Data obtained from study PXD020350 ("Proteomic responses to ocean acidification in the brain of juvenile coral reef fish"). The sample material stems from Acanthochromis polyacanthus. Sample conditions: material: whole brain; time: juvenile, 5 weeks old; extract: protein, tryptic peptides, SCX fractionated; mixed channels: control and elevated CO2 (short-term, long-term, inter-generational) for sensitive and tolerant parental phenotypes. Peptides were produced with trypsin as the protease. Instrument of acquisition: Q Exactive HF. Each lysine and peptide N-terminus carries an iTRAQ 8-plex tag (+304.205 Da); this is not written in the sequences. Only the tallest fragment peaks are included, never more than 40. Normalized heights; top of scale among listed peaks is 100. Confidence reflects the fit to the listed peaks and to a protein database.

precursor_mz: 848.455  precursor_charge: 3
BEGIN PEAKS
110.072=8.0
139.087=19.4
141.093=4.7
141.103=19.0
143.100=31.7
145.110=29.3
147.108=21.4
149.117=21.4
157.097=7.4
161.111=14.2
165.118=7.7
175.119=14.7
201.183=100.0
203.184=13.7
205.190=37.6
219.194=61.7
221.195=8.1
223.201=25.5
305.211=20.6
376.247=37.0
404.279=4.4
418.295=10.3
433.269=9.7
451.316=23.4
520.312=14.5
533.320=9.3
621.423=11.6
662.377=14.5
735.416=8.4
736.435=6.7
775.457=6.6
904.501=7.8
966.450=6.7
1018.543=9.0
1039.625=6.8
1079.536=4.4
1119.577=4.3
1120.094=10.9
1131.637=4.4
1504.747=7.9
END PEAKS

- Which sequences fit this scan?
  AGTQIENIEEDFRDGLK [near certain]

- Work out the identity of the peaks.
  {"tag ion": 305.211, "b1": 376.247, "b2": 433.269, "y1": 451.316, "y6 2+": 520.312, "y3": 621.423, "b4": 662.377, "b5": 775.457, "b6": 904.501, "b7": 1018.543, "y6": 1039.625, "b8": 1131.637, "b11": 1504.747}

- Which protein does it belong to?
  Actinin, alpha 1 (A0A3Q1FEC0), residues 104 to 120; the same sequence is also encoded elsewhere (other genes: 9).